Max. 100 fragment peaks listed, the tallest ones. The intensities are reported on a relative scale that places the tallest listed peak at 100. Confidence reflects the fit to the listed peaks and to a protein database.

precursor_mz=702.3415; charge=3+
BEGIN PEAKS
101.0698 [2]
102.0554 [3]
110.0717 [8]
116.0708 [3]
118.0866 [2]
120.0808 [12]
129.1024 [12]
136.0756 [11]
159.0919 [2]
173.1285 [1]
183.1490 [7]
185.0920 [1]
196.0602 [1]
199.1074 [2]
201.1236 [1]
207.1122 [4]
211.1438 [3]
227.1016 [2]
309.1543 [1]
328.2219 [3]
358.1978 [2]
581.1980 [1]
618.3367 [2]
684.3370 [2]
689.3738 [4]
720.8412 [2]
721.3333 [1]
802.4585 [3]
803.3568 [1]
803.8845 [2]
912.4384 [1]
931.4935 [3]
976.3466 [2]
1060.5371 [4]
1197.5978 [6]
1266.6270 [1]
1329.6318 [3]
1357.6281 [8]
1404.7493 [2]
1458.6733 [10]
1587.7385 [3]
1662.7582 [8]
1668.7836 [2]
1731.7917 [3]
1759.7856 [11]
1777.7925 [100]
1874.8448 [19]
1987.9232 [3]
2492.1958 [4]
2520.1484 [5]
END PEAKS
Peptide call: ARYNLAIEEHC(cam)TFGDPIV
Reliability: almost certain
Modified residues: carbamidomethylation on C11
Calculated monoisotopic mass: 2104.0048 Da
Precursor mass error: -1.0 ppm
Share of listed intensity explained: 80%
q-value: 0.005
Identified fragments:
immonium E	102.0554
immonium H	110.0717
y1	118.0866
immonium F	120.0808
immonium Y	136.0756
internal PI-CO	183.1490
internal PI	211.1438
y3	328.2219
b5	618.3367
b6	689.3738
b12-H2O^2+	720.8412
b12-NH3^2+	721.3333
b7	802.4585
b8	931.4935
b9	1060.5371
b10	1197.5978
a11	1329.6318
b11	1357.6281
b12	1458.6733
b13-H2O	1587.7385
b14	1662.7582
b15-H2O	1759.7856
b15	1777.7925
b16	1874.8448
b17	1987.9232

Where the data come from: Sample: Homo sapiens. The sample: material: jejunum biopsy tissue; extract: peptides, guanidine HCl homogenate, acetonitrile precipitation, HLB solid phase extraction, reduced and alkylated. Protease: none. Measured on Q Exactive.